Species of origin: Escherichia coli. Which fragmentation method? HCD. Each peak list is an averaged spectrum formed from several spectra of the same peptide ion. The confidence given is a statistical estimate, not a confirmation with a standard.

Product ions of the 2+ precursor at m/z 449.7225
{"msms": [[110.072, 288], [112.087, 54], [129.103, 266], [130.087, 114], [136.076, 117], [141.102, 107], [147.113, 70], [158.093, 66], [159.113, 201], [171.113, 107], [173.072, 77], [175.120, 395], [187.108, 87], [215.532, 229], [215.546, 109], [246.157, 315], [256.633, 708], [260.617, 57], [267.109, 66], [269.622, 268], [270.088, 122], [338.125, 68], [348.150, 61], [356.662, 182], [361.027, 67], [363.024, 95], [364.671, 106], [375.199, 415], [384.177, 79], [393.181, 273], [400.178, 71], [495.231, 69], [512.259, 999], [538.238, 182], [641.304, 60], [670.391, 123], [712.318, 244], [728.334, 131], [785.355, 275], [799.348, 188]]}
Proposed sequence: LGSEHAER
Estimated confidence: 0.99
Not ruled out: none
Mods: none
Calculated monoisotopic mass: 897.4304 Da
Protein match: Ribosomal RNA large subunit methyltransferase J (rlmJ, P37634)
Position in protein: 50-57
Residues whose order the peaks leave open: A6-E7
Peaks accounted for: 110.072 is imm(H); 112.087 is imm(R-NH3); 158.093 is y1-NH3; 171.113 is b2; 175.120 is y1; 256.633 is y4++; 267.109 is internal EH; 364.671 is y6++; 375.199 is y3; 384.177 is y7-H2O++; 393.181 is y7++; 495.231 is y4-NH3; 512.259 is y4; 641.304 is y5; 728.334 is y6; 785.355 is y7